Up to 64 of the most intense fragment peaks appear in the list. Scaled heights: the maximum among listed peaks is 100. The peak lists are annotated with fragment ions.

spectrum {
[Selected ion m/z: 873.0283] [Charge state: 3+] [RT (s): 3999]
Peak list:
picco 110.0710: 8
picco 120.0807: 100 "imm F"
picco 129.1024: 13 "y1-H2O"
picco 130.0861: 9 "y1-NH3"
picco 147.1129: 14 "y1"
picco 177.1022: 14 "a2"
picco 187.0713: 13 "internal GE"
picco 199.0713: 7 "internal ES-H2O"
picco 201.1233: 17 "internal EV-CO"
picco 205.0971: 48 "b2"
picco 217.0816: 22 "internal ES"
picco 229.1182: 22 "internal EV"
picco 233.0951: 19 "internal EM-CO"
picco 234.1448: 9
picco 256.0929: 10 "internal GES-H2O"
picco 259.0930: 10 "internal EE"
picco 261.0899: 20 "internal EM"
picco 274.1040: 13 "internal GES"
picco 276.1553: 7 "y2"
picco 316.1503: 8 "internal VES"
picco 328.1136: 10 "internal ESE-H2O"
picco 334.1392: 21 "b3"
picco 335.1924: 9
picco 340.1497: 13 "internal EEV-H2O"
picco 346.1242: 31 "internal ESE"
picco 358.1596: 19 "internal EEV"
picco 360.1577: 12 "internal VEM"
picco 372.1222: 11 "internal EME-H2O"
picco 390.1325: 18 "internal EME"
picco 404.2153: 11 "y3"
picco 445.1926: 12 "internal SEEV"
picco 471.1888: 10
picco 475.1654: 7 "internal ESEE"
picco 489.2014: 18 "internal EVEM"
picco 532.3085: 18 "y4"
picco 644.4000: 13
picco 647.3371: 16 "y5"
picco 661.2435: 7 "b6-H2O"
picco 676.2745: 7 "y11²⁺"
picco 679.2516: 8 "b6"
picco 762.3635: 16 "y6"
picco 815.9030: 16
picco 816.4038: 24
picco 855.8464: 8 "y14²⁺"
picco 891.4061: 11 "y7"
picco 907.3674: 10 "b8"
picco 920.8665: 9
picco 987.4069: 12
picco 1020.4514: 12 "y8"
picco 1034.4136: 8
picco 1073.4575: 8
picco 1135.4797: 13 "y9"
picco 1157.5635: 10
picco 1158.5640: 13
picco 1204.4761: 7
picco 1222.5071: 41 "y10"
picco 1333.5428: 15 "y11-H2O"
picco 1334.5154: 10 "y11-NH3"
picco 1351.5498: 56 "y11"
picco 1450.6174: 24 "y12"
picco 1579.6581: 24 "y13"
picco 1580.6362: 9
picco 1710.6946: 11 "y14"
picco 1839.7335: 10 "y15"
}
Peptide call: FGESEEVEMEVESDEEDDKQEK (prob. 99%)
PTMs: none
Elemental formula: C106H161N25O50S
Theoretical neutral mass: 2616.0545 Da
Share of listed intensity explained: 84%
Bonds covered: 18 of 21
Source protein: Splicing factor 3A subunit 1 (SF3A1, Q15459)
Protein's organism: Homo sapiens
Neutral mass: 2616.063 Da
Residues the ladder does not order: F1-G2, S4-E6

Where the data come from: The analysed material came from Homo sapiens. Experimental condition: clinical group: histologically normal; time: adult; material: retina; extract: basic reversed-phase peptide fractionation; method: basic reversed-phase fractionation, LTQ Orbitrap Elite; fraction: 10. Protein cleavage by trypsin. Spectra were acquired by HCD fragmentation.